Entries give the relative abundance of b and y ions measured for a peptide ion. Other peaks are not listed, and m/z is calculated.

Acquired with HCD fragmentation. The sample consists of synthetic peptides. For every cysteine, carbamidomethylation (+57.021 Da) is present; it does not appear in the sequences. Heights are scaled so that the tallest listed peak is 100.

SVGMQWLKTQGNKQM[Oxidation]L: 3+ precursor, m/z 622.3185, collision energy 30
839.924 : 100 y14^2; 187.108 : 73 b2; 244.129 : 57 b3; 681.864 : 41 y11^2; 706.355 : 28 y6; 745.893 : 24 y12^2; 132.102 : 20 y1; 935.461 : 18 y8; 279.137 : 17 y2; 532.282 : 17 y9^2;
1063.556 : 17 y9; 588.824 : 16 y10^2; 407.196 : 11 y3; 811.413 : 11 y13^2; 535.291 : 8 y4; 649.334 : 6 y5; 1176.641 : 6 y10; 375.170 : 5 b4; 1362.720 : 4 y11; 468.234 : 3 y8^2;
516.271 : 3 b9^2; 1159.593 : 3 b10

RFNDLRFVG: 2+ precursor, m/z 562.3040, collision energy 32
533.247 : 100 b4; 591.361 : 90 y5; 967.500 : 34 y8; 646.331 : 26 b5; 820.431 : 16 y7; 949.500 : 14 b7; 706.388 : 7 y6; 401.720 : 6 b6^2

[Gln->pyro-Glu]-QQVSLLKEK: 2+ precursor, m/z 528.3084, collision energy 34
240.098 : 100 b2; 717.451 : 88 y6; 517.334 : 54 y4; 404.250 : 46 y3; 339.166 : 31 b3; 630.419 : 29 y5; 426.198 : 25 b4; 276.155 : 24 y2; 147.113 : 22 y1; 816.519 : 21 y7;
408.763 : 16 y7^2; 359.229 : 11 y6^2; 539.282 : 6 b5; 909.504 : 5 b8; 652.366 : 3 b6; 315.713 : 2 y5^2

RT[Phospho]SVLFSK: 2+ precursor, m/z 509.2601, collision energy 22
784.375 : 100 b6; 234.145 : 82 y2; 147.113 : 52 y1; 637.307 : 49 b5; 381.213 : 47 y3; 680.398 : 42 y6; 338.122 : 39 b2; 871.407 : 29 b7; 494.297 : 26 y4; 524.223 : 24 b4

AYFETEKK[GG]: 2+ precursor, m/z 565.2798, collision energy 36
389.251 : 100 y2; 619.341 : 97 y4; 235.108 : 76 b2; 895.452 : 75 y6; 748.384 : 64 y5; 261.156 : 42 y1; 518.293 : 28 y3; 382.176 : 9 b3